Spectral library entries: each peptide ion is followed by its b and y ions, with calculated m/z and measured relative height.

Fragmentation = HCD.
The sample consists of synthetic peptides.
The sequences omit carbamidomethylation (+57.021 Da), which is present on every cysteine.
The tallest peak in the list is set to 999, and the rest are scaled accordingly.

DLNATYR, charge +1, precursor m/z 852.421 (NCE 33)
175.119 410 y1
229.118 140 b2
338.182 120 y2
343.161 350 b3
414.198 240 b4
439.230 80 y3
510.267 50 y4
515.246 120 b5
624.310 40 y5
737.394 999 y6

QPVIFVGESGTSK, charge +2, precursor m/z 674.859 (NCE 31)
147.113 90 y1
226.119 10 b2
234.145 160 y2
325.187 70 b3
335.193 50 y3
392.214 90 y4
438.271 10 b4
479.246 250 y5
608.289 60 y6
665.310 889 y7
764.378 759 y8
911.447 999 y9
1024.531 290 y10
1123.599 270 y11
1202.605 10 b12

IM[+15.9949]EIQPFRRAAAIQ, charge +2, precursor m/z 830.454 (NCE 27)
147.076 380 y1
260.160 240 y2
261.127 170 b2
331.198 50 y3
390.169 260 b3
503.253 140 b4
515.301 110 y9^2
579.331 70 y10^2
594.321 130 b9^2
629.373 110 y6
629.840 50 b10^2
631.312 80 b5
635.873 999 y11^2
665.358 40 b11^2
700.394 150 y12^2
700.877 220 b12^2
757.419 789 b13^2
773.912 40 y13^2
1029.595 60 y9
1031.534 50 b8
1157.654 30 y10

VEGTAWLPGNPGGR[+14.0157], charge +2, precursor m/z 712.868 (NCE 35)
189.135 30 y1
229.118 70 b2
286.140 30 b3
334.677 20 y7^2
387.187 20 b4
400.230 90 y4
458.225 20 b5
514.273 10 y5
571.295 60 y6
644.304 30 b6
668.347 999 y7
757.388 20 b7
781.432 240 y8
967.511 250 y9
1038.548 80 y10
1196.617 50 y12

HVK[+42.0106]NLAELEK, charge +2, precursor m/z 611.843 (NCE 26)
147.113 509 y1
237.135 589 b2
276.155 330 y2
317.687 20 b5^2
353.206 100 b6^2
389.239 390 y3
407.240 70 b3
417.727 160 b7^2
474.269 30 b8^2
518.282 120 y4
521.283 90 b4
543.314 120 y9^2
589.319 130 y5
634.367 200 b5
702.403 30 y6
705.404 270 b6
816.446 160 y7
834.447 839 b7
947.531 460 b8
986.552 999 y8
1076.573 519 b9
1085.620 340 y9

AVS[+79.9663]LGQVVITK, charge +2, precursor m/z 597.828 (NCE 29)
147.113 110 y1
171.113 250 b2
248.160 300 y2
338.111 170 b3
344.224 10 y6^2
361.245 260 y3
460.313 180 y4
508.217 10 b5
559.381 150 y5
687.440 200 y6
744.461 999 y7
857.545 170 y8
1024.544 350 y9

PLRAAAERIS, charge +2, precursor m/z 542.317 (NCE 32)
106.050 100 y1
211.144 80 b2
367.245 100 b3
375.235 80 y3
433.254 999 b8^2
437.249 120 y8^2
489.796 240 b9^2
493.791 80 y9^2
575.315 90 y5
646.352 110 y6
709.399 200 b7
717.389 360 y7